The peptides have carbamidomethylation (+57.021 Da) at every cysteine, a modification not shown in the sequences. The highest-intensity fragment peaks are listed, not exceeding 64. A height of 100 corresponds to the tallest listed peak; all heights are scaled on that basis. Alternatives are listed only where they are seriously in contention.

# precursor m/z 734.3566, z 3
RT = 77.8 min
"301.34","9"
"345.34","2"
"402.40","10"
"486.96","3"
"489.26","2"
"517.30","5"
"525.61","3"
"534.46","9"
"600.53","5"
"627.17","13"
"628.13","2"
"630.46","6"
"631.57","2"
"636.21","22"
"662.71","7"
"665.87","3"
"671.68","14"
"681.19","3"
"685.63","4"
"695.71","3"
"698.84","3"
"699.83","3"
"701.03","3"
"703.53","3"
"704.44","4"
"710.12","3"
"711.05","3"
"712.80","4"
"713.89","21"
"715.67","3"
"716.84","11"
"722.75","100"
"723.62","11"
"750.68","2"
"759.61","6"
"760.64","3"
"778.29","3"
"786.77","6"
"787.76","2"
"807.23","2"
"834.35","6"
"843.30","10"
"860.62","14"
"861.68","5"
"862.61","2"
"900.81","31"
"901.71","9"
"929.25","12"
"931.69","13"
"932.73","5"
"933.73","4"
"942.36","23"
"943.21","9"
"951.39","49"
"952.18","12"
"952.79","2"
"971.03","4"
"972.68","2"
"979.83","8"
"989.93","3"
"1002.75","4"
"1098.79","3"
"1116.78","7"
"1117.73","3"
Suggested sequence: not identified
Measured neutral mass: 2200.048 Da

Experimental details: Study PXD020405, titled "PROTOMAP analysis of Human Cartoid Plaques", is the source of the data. Organism of origin: Homo sapiens. The sample: material: carotid atherosclerotic plaque tissue; clinical group: carotid atherosclerosis; method: SDS-PAGE in-gel tryptic digest, label-free LC-MS/MS; fraction: gel band 1. Proteins were cut into peptides with trypsin. Dissociation method: CID. Fragment tolerance: 0.5 m/z.